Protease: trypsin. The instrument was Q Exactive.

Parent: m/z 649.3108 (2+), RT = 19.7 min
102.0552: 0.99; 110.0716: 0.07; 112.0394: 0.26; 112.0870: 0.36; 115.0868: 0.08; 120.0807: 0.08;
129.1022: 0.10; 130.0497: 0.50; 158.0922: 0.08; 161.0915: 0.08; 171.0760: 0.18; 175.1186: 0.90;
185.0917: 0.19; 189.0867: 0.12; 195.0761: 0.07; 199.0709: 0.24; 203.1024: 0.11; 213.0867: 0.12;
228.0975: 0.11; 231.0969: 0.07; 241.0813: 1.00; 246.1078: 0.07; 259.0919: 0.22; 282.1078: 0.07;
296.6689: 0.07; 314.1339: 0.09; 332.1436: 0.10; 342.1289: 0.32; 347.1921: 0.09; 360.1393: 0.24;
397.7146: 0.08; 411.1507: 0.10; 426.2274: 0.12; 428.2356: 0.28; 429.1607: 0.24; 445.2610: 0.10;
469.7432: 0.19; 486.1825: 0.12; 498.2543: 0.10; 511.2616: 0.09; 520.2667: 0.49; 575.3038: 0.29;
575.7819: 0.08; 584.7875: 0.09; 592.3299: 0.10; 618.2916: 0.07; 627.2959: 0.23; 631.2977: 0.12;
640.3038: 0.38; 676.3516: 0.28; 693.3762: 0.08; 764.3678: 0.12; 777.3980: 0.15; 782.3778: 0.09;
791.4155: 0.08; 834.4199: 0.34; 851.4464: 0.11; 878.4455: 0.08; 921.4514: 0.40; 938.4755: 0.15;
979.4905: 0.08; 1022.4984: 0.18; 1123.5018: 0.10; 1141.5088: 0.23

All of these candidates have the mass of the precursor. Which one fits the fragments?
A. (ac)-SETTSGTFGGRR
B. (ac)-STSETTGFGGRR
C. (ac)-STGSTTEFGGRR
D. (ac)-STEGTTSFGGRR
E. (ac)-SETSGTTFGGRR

(ac)-SETSGTTFGGRR, option E.

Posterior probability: 0.99
Identified fragments:
a1+	102.0552
Imm-R-NH3	112.0870
Imm-F	120.0807
b1+	130.0497
y1-NH3+	158.0922
internal-TS-CO	161.0915
internal-TS-H2O	171.0760
y1+	175.1186
internal-TT-H2O	185.0917
internal-TS	189.0867
internal-TT	203.1024
internal-TSG-H2O	228.0975
a2+	231.0969
b2-H2O+	241.0813
internal-TSG	246.1078
b2+	259.0919
a3+	332.1436
b3-H2O+	342.1289
y6++	347.1921
b3+	360.1393
y7++	397.7146
y8++	426.2274
y4-NH3+	428.2356
b4-H2O+	429.1607
y4+	445.2610
y9++	469.7432
b5-H2O+	486.1825
y10-H2O++	511.2616
y10++	520.2667
y5-NH3+	575.3038
y11-H2O++	575.7819
y11++	584.7875
y5+	592.3299
precursor-H2O++	640.3038
y6-NH3+	676.3516
y6+	693.3762
y7-NH3+	777.3980
y8-NH3+	834.4199
y8+	851.4464
y9-NH3+	921.4514
y9+	938.4755
y10-NH3+	1022.4984
b11+	1123.5018